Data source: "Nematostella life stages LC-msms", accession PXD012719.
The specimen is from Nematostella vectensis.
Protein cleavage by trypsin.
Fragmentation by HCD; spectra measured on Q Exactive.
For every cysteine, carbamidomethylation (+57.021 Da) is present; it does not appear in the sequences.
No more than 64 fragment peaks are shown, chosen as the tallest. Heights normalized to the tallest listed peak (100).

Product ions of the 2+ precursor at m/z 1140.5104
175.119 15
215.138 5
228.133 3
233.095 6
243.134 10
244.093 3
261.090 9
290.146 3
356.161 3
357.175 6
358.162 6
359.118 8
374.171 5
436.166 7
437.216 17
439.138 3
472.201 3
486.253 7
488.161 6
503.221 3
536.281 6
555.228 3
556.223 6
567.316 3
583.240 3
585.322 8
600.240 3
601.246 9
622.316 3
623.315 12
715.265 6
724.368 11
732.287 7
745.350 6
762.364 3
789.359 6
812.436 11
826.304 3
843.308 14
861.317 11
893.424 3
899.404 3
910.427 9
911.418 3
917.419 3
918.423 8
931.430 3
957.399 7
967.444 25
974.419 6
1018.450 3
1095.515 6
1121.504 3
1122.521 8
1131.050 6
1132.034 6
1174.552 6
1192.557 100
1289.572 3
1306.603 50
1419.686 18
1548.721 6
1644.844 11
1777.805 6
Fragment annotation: y1 175.119; y2 290.146; y3 437.216; y4 536.281; y5 623.315; y6 724.368; y8 910.427; y9 967.444; y10 1095.515; y11 1192.557; y12 1306.603; y13 1419.686; y14 1548.721; y16 1777.805; b2 261.090; b3 374.171; b4 503.221; b6 732.287; b7 861.317; b8 974.419; y11-H2O 1174.552; y12-NH3 1289.572; b3-H2O 356.161; b5-H2O 600.240; b6-NH3 715.265; b7-H2O 843.308; b8-NH3 957.399; a2 233.095; internal-LE-CO 215.138; internal-IN 228.133; internal-LE 243.134; internal-NE 244.093; internal-NEI 357.175; internal-LED 358.162; internal-EDN 359.118; internal-LEDN 472.201; internal-EDNE 488.161
Call: EMLEDNEINPQGGETSVFDR (0.99)
PTMs: none | Mass error: +2.2 ppm | Matched intensity: 75% | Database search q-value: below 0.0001 | Protein's organism: Nematostella vectensis